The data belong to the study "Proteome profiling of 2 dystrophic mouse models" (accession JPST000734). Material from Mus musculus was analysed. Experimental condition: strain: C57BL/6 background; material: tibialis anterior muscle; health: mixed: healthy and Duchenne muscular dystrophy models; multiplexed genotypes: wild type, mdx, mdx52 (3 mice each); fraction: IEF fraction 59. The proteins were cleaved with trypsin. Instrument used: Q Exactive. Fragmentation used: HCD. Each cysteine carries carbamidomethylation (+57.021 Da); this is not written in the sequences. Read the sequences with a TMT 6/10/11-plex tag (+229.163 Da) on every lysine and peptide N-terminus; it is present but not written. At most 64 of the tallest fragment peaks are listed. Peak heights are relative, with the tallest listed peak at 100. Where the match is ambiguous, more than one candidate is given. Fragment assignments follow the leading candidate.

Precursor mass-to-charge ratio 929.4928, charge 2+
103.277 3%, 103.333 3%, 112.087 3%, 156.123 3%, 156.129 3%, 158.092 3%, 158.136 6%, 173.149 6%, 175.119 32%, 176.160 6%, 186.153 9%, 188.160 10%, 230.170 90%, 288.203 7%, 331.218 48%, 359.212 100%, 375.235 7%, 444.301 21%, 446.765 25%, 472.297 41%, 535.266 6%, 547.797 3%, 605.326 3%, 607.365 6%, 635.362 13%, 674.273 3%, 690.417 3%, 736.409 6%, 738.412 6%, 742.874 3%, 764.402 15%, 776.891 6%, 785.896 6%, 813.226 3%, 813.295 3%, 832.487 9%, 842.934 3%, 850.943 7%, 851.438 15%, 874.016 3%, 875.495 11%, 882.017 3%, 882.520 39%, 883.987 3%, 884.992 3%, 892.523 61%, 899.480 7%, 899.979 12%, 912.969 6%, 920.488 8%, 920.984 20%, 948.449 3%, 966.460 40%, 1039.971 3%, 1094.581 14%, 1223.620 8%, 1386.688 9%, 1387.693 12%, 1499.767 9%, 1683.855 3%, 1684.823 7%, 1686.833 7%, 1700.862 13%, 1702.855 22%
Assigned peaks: {"y_1 +R": 175.119, "y_2 +I": 288.203, "y_3 +S": 375.235, "y_4 +C": 535.266, "y_5 +K": 892.523, "y_5++": 446.765, "y_7 +SD": 1094.581, "y_7++": 547.797, "y_8 +E": 1223.620, "y_9 +Y": 1386.688, "y_10 +I": 1499.767, "b_1 +E": 359.212, "b_2 +I": 472.297, "b_3 +Y": 635.362, "b_4 +E": 764.402, "b_5 +S": 851.438, "b_6 +D": 966.460, "b_9++ +KCS": 785.896, "b_10 +I": 1683.855, "y_1-NH3": 158.092, "y_5-NH3": 875.495, "b_6-H2O": 948.449, "b_9-H2O++": 776.891, "a_1": 331.218, "a_2": 444.301, "a_3": 607.365, "a_4": 736.409, "precursor-H2O++": 920.488, "precursor-NH3++": 920.984, "internal KCS": 605.326, "imm. R-NH3": 112.087, "intact tag": 230.170, "y_9 M+1": 1387.693}
Rank 1: EIYESDKCSIR
Confidence in the match: 99%
Not ruled out: n/a
Mods: only the fixed ones
Formula: C74[13C]8H134N18[15N]2O26S
Mass error: +0.1 ppm
Cleavages seen: 10 of 10
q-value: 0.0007
Protein: Titin (Ttn, A2ASS6)
Location: 4383-4393
Precursor neutral mass: 1856.971 Da